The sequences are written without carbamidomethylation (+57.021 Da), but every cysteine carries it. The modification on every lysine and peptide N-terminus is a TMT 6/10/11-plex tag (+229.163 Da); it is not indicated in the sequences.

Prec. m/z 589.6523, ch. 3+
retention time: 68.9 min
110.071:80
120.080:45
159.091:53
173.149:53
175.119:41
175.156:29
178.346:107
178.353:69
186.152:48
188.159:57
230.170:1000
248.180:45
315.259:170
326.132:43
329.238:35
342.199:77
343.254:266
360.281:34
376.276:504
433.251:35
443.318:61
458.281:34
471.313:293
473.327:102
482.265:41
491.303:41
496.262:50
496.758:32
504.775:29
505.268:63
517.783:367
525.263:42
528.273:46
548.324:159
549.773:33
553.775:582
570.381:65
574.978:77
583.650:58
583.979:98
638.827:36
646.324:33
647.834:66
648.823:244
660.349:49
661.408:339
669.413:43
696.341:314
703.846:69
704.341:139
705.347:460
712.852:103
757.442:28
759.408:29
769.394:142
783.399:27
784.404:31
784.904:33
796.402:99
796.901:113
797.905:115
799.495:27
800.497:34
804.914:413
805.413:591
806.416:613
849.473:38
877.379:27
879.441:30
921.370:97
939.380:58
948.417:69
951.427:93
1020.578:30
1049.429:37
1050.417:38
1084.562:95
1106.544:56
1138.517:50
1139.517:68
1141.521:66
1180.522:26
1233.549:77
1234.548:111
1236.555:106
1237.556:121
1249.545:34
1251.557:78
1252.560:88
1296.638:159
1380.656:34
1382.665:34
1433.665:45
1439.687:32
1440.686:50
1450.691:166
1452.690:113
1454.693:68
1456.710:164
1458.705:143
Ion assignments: 230.170 = cleaved tag; 376.276 = y1; 661.408 = y4; 471.313 = b2; 343.254 = b1; 648.823 = y9++; 315.259 = a1; 1296.638 = y9; 548.324 = y3; 704.341 = y10-NH3++; 712.852 = y10++; 583.979 = p-NH3+++; 703.846 = y10-H2O++; 443.318 = a2; 583.650 = p-H2O+++; 1106.544 = b7; 159.091 = W immonium; 669.413 = b4; 491.303 = y2; 549.773 = y7++
Putative peptide: LQPTWNDLGDK with a sodium ion in place of a proton (+21.982 Da); the site is not settled [90%]

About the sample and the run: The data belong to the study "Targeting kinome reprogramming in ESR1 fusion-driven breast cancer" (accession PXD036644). Species in the dataset: Homo sapiens and Mus musculus. The sample: material: patient-derived xenograft tumor; clinical group: ER-positive breast cancer; fraction: 05. Proteins were cut into peptides with trypsin. Spectra were acquired by HCD fragmentation; the instrument was LTQ Orbitrap.